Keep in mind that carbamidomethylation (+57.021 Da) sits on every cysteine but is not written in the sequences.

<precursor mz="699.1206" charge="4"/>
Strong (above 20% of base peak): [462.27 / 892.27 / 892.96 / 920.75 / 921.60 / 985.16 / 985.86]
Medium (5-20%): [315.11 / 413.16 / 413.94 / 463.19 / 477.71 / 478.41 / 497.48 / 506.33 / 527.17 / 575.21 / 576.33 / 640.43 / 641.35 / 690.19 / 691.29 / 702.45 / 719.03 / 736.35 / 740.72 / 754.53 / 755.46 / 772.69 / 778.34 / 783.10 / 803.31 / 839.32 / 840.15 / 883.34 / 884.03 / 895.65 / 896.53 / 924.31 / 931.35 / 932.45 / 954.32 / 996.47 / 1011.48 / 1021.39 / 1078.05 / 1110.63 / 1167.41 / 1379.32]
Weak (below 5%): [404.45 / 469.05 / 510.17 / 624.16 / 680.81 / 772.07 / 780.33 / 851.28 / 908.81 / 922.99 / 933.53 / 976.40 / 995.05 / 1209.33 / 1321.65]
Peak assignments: y17^2+ = 920.75 | y16^2+ = 892.27 | y4 = 462.27 | y18^2+ = 985.16 | b6 = 640.43 | b7 = 754.53 | y6 = 690.19 | b10^2+ = 506.33 | y5 = 575.21 | b8^2+ = 413.16 | y4 isotope = 463.19 | b9^2+ = 477.71 | b18^2+ = 931.35 | y7 = 803.31 | b5 = 527.17 | b16^2+ = 839.32 | y6 isotope = 691.29 | b7-18 = 736.35 | b7 isotope = 755.46 | b6 isotope = 641.35 | b10 = 1011.48 | y5 isotope = 576.33 | b9 = 954.32 | b5-17 = 510.17
Leading candidate: QVIDALNAEGPDIDIILAEIDLPM[+15.9949]AK
Estimated probability: 90%
PTMs: oxidation on M24; Chemical formula: C123H205N29O42S; Calculated mass: 2792.4518 Da; Precursor mass error: +0.5 ppm; Bond coverage: 12 of 25; Observed mass: 2792.453 Da

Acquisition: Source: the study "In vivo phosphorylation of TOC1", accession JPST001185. The biological material was derived from Arabidopsis thaliana. Recorded for this sample: material: leaf; extract: anti-Myc immunoprecipitate, SDS-PAGE gel band. Protease: trypsin. Instrument | LTQ Orbitrap. Fragment tolerance: 0.5 m/z.